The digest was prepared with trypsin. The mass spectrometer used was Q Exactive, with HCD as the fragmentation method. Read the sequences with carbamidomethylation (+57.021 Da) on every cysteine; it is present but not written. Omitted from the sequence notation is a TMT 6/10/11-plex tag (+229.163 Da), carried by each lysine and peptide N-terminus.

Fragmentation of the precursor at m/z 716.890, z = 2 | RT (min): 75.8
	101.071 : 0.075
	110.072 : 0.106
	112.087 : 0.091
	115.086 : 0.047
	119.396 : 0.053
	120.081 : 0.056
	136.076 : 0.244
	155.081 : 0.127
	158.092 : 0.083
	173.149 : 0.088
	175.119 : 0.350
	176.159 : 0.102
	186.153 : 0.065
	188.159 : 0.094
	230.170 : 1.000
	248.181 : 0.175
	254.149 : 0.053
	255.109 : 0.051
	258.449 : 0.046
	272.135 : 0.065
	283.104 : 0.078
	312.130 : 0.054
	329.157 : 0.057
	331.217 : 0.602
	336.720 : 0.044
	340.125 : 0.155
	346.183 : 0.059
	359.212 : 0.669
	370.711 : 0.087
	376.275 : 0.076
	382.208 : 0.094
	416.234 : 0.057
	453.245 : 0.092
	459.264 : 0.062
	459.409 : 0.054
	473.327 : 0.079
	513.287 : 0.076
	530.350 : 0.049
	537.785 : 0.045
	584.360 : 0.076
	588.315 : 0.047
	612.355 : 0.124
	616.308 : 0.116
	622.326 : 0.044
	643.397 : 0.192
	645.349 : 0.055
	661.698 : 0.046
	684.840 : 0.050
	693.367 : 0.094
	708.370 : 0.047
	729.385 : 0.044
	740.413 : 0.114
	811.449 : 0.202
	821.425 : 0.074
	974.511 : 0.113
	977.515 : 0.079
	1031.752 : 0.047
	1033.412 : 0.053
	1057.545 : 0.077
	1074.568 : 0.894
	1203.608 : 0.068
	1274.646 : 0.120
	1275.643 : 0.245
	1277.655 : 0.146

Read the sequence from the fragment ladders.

The neutral mass calculated from the precursor m/z 716.890 and charge 2+ is 1431.765 Da.

The y series is read from the C-terminus and starts from water plus a proton (19.018):
y1 175.119: +156.101 = R
y3 346.183: +171.064 = a gap that may be G + N (this step gives no order)
y4 459.264: +113.081 = L/I
y5 622.326: +163.062 = Y
y6 693.367: +71.041 = A
y7 821.425: +128.058 = Q
y 977.515: +156.090 = a gap that may be R, or G + V (this step gives no order)
y 1074.568: +97.053 = P
Remainder from the last y ion to MH+: 358.20 = E with the terminal +229.16

Here is the b series, read from the N-terminus and starting from a proton (1.007):
b1 359.212: +358.205 = E with the terminal +229.16
b3 513.287: +154.075 = a gap that may be G + P (this step gives no order)
b4 612.355: +99.068 = V
b5 740.413: +128.058 = Q
b6 811.449: +71.036 = A
b7 974.511: +163.062 = Y

Joining the ladders at b 513.287 and y 977.515: 57.02 = G

Together the steps give EPGVQAYL[171.064]R, with each open stretch written as its mass. L is written for L/I.

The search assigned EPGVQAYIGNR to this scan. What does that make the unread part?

GN weighs 171.064, for the gap of 171.064.
Peptide mass: 1431.767 Da (calculated).

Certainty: very high
Identified fragments: 101.071 imm. Q, 112.087 imm. R-NH3, 136.076 imm. Y, 155.081 int PG, 158.092 y1-NH3, 175.119 y1, 230.170 intact tag, 254.149 int PGV, 272.135 y2-NH3, 329.157 y3-NH3, 331.217 a1, 346.183 y3, 359.212 b1, 382.208 int PGVQ, 453.245 int PGVQA, 459.264 y4, 513.287 b3, 537.785 y10++, 584.360 a4, 612.355 b4, 616.308 int PGVQAY, 622.326 y5, 693.367 y6, 708.370 prec-NH3++, 740.413 b5, 811.449 b6, 821.425 y7, 974.511 b7, 977.515 y9, 1057.545 y10-NH3, 1074.568 y10